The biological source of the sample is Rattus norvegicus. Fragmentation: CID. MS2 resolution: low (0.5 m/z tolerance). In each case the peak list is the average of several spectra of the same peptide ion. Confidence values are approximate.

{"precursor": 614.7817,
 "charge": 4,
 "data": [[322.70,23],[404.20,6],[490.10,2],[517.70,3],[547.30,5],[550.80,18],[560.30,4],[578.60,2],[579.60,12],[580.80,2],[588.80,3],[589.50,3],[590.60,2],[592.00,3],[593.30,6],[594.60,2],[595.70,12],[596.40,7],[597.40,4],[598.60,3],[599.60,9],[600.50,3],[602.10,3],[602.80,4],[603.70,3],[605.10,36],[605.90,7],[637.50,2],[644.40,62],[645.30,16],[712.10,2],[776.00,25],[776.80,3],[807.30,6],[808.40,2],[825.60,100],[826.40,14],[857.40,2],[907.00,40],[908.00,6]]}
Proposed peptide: TRENEC[Carbamidomethyl]HFYAGGQVYPGEVSR (strong)
Mods: carbamidomethylation on C6
Molecular formula: C105H154N32O35S
Backbone bonds with an ion: 5 of 20
Organism: Rattus norvegicus
Stretches of unproven order: T1-G12, G17-R21
Fragment assignments: 825.60 b14^2, 644.40 y6, 907.00 b15^2, 605.10 b15^3, 776.00 b13^2, 322.70 y6^2, 645.30 y6 13C, 404.20 y7^2, 807.30 y7, 547.30 y5, 712.10 b12^2, 808.40 y7 13C